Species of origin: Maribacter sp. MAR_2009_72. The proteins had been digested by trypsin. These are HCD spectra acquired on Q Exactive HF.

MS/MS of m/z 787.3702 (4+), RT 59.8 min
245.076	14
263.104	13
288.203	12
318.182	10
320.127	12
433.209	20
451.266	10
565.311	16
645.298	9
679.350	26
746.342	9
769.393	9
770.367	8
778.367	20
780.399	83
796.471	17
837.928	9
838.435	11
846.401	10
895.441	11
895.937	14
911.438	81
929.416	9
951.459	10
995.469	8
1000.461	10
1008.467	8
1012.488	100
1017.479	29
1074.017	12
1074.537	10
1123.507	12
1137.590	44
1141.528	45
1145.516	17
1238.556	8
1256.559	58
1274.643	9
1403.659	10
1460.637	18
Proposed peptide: EGTAGWGAQAAIDEN[Deamidated]GTLEHPYSTTAIAGTR
P(correct): 0.60
Other contenders: something unlisted, probability 0.40
Observed mass: 3145.452 Da
Explained peaks:
837.928 y16++
838.435 y16++ M+1
895.441 y17++
895.937 y17++ M+1
929.416 b10
951.459 y18-NH3++
1000.461 b11
1008.467 y19-H2O++
1017.479 y19++
1074.017 y20++
1137.590 y11
1274.643 y12